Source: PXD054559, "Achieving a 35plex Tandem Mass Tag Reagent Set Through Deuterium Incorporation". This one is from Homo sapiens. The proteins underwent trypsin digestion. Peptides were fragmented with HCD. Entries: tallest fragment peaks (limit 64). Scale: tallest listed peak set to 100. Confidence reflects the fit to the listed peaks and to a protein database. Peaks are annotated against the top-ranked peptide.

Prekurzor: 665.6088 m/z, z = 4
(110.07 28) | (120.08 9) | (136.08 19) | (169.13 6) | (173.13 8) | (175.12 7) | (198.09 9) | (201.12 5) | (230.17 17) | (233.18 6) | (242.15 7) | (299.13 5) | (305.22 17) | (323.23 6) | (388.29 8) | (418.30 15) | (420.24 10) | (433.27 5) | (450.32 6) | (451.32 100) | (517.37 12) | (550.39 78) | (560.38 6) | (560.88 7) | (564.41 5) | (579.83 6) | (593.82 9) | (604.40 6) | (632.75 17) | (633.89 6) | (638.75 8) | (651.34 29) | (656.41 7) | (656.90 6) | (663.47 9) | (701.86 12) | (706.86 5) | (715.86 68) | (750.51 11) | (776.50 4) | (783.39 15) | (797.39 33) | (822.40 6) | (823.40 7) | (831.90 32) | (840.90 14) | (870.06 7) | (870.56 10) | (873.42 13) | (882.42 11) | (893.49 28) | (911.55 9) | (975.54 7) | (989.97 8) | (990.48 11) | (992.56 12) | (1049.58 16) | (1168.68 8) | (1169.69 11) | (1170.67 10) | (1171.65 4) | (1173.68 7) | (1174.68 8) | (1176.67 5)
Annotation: 451.32 [y1 +K(tmtpro)], 550.39 [y2 +V], 663.47 [y3 +L], 750.51 [y4 +S], 418.30 [b1 +(tmtpro)-I], 517.37 [b2 +V], 604.40 [b3 +S], 893.49 [b6 +SSD], 992.56 [b7 +V], 1049.58 [b8 +G], 593.82 [b9++ +H], 651.34 [b10++ +D], 715.86 [b11++ +E], 797.39 [b12++ +Y], 840.90 [b13++ +S], 706.86 [b11-H2O++], 831.90 [b13-H2O++], 882.42 [b14-H2O++], 989.97 [b16-H2O++], 173.13 [internal SL-CO], 201.12 [internal SL], 110.07 [imm. H], 136.08 [imm. Y], 305.22 [whole tag], 990.48 [b16-H2O++ isotope]
Rank 1: (tmtpro)-IVSSSDVGHDEYSTQSLVK(tmtpro), 0.99
Modifications: a TMTpro tag on the N-terminus and a TMTpro tag on K19
Chemical formula: C103[13C]14H189N25[15N]4O40
Monoisotopic mass: 2658.3998 Da
Precursor error: +2.4 ppm
Matched intensity: 65%
Bonds covered: 15 of 18
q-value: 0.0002
Organism: Homo sapiens
Neutral mass: 2658.406 Da